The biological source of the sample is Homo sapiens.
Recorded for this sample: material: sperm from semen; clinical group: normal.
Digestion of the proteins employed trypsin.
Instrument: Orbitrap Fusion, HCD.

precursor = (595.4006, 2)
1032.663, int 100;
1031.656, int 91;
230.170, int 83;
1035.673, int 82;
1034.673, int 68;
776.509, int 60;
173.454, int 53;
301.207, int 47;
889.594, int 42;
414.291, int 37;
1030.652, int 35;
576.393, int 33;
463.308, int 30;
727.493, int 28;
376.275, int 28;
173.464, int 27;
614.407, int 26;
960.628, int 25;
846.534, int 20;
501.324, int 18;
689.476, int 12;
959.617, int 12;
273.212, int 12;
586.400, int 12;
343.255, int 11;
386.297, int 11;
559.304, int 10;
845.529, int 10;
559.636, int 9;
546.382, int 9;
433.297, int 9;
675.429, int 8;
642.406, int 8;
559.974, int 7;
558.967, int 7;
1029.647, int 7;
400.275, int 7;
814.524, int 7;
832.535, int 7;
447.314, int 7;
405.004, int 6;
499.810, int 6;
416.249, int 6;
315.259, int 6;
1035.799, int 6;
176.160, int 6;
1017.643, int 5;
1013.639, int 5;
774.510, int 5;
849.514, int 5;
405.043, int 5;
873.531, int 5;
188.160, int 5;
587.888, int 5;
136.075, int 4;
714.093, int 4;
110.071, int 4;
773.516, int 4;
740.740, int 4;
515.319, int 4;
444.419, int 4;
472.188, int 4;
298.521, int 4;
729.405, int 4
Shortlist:
* [TMT6plex]-AISLLSK[TMT6plex] | 80%
* [TMT6plex]-ALSLLSK[TMT6plex] | 15%
Annotation (first sequence):
ion	m/z
cleaved tag	230.170
a1	273.212
b1	301.207
y1	376.275
a2	386.297
b2	414.291
y2	463.308
b3	501.324
y3	576.393
precursor-H2O++	586.400
b4	614.407
y4	689.476
b5	727.493
y5	776.509
b6	814.524
y6	889.594